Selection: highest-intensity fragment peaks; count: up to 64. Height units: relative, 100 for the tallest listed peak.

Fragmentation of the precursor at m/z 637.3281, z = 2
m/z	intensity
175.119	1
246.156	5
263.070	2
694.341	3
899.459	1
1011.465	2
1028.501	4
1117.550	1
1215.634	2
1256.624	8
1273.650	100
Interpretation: RLQEEGSVEAR, probability 0.90
Monoisotopic mass: 1272.6422 Da
Explained intensity: 88%
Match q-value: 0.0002
Source protein: Coiled-coil domain-containing protein 124 (Ccdc124, Q9D8X2)
Taxon: Mus musculus
Order not fixed by the main ion series: L2-V8
What each peak is: parent+ at 1273.650, y_2+ at 246.156, b_9+ at 1028.501, b_9-NH3+ at 1011.465, y_1+ at 175.119, b_8+ at 899.459, y_10+ at 1117.550

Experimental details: Sample origin: Mus musculus. Conditions of this sample: material: RNA pull-down eluate from differentiated neuronal cell lysate; extract: desthiobiotinylated RNA affinity purification. The protein sample was treated with trypsin for digestion. The peptides were measured on Q Exactive HF. These are deconvoluted peaks, so an ion of higher charge, the precursor included, can appear at its 1+ m/z.